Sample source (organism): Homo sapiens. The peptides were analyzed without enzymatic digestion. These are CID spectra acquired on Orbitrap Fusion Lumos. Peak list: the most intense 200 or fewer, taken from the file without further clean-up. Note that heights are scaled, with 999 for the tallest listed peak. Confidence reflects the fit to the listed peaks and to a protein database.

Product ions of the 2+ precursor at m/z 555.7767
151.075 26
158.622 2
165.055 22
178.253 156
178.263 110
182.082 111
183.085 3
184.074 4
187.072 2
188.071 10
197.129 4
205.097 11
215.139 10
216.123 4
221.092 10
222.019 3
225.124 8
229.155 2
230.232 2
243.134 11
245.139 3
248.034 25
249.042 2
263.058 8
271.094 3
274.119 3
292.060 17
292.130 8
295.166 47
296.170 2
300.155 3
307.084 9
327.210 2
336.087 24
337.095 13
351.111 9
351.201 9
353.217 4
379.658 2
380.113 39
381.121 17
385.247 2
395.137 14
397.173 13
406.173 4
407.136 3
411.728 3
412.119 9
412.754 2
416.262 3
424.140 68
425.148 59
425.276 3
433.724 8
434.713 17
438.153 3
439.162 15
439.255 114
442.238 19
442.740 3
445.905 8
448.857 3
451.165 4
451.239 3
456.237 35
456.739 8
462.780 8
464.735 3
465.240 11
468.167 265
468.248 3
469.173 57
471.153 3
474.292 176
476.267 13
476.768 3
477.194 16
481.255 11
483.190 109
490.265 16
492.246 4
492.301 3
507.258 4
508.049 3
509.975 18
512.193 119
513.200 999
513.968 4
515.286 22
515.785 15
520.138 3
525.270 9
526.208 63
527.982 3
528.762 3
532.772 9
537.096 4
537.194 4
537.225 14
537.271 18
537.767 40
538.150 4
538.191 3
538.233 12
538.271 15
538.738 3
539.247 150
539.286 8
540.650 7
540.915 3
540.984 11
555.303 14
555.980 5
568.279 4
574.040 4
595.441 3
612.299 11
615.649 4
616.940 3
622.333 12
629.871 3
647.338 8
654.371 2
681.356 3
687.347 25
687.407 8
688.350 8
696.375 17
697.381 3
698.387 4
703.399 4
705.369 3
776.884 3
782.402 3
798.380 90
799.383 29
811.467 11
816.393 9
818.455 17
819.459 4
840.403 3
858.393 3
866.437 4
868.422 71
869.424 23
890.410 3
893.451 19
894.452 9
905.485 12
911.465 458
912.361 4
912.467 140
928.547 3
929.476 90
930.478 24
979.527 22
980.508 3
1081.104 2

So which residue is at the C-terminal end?
It is tyrosine (Y).

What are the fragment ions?
ion	m/z
y1	182.082
y2	295.166
y4	568.279
y5	696.375
y7	868.422
y7++	434.713
b2	243.134
b3	300.155
b7	816.393
b8	929.476
b8++	465.240
b2-H2O	225.124
b4-H2O	397.173
b5-H2O	525.270
b6-H2O	612.299
b7-H2O	798.380
b8-H2O	911.465
b8-H2O++	456.237
a2	215.139
y1 iso1	183.085
y2 iso1	296.170
b8-H2O++ iso1	456.739
y5 iso1	697.381
b7-H2O iso1	799.383
y7 iso1	869.424
b8-H2O iso1	912.467
b8 iso1	930.478

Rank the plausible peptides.
  EIGDKSWLY - 0.99

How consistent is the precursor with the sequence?
Theoretical m/z 555.7769; mass error -0.4 ppm.

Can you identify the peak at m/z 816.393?
That's b7 at m/z 816.393, in other words the first 7 residues (EIGDKSW), charge 1+.

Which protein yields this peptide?
Platelet-activating factor acetylhydrolase (PLA2G7, Q13093), residues 197 to 205.